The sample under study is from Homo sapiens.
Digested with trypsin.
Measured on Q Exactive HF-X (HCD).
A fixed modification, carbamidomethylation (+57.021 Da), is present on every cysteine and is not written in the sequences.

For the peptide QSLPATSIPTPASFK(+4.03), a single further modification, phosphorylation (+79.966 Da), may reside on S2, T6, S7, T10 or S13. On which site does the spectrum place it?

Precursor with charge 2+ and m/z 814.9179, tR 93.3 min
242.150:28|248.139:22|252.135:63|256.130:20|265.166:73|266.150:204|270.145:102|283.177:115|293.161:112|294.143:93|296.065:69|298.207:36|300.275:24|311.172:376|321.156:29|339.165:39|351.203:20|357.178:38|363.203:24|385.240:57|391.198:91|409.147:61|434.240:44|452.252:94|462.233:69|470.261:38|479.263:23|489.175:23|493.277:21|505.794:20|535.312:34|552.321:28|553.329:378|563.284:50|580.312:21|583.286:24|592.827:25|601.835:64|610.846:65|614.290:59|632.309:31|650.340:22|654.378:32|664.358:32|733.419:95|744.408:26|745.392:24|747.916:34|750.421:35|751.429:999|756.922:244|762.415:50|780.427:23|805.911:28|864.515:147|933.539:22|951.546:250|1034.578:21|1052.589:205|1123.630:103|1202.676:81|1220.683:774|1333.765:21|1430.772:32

The modification is on S2: QS(+79.97)LPATSIPTPASFK(+4.03). A modification at S2 accounts for y(10) at 1052.589, y(11) at 1123.630 and y(12) at 1220.683, whereas one at T6 does not. Modification at S2 explains y(9) at 951.546, y(10) at 1052.589 and y(12) at 1220.683; modification at S7 does not. y(7) at 751.429, y(9) at 951.546 and y(12) at 1220.683: consistent with S2, not with T10.

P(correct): 99%
Fragment annotation:
298.207 → y(2)
385.240 → y(3)
553.329 → y(5)
654.378 → y(6)
751.429 → y(7)
864.515 → y(8)
951.546 → y(9)
1052.589 → y(10)
1123.630 → y(11)
1220.683 → y(12)
610.846 → y(12)(2+)
1333.765 → y(13)
296.065 → b(2)
409.147 → b(3)
733.419 → y(7)-H2O
933.539 → y(9)-H2O
1034.578 → y(10)-H2O
1202.676 → y(12)-H2O
601.835 → y(12)-H2O(2+)
311.172 → b(3)-H3PO4
489.175 → b(4)-NH3
479.263 → b(5)-H3PO4
580.312 → b(6)-H3PO4
780.427 → b(8)-H3PO4
805.911 → p-H2O(2+)
252.135 → internal PAT-H2O
256.130 → internal PAS
270.145 → internal PAT
357.178 → internal PATS
470.261 → internal PATSI